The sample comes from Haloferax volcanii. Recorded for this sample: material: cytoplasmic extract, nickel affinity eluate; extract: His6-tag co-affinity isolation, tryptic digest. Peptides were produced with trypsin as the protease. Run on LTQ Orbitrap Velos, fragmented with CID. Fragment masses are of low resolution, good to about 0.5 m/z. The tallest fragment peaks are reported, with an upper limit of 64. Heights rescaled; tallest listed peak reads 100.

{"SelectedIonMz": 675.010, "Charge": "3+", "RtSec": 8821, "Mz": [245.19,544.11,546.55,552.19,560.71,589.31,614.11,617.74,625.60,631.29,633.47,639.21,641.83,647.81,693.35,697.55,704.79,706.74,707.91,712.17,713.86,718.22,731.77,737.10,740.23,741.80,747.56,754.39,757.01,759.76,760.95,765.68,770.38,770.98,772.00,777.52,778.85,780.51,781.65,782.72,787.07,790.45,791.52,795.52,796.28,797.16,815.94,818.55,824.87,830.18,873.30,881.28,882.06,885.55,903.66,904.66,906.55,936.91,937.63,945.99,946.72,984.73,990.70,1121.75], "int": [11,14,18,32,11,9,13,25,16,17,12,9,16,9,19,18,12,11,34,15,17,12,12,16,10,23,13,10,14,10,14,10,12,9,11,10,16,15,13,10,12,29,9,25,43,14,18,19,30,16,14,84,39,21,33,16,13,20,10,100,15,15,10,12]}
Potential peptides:
1. ALQSYTLETLLDELGIED [90%]
Formula: C89H143N19O34 | Calculated mass: 2022.0045 Da | Matched intensity: 39% | Cleavages seen: 9 of 17 | Precursor neutral mass: 2022.008 Da
Matched peaks: 945.99: b17++, 881.28: b16++, 796.28: b14++, 903.66: y8, 552.19: b10-H2O++, 824.87: b15++, 790.45: y7, 617.74: b11++, 885.55: y8-H2O, 546.55: y5, 904.66: y8 M+1, 906.55: b8, 777.52: b7, 791.52: y7 M+1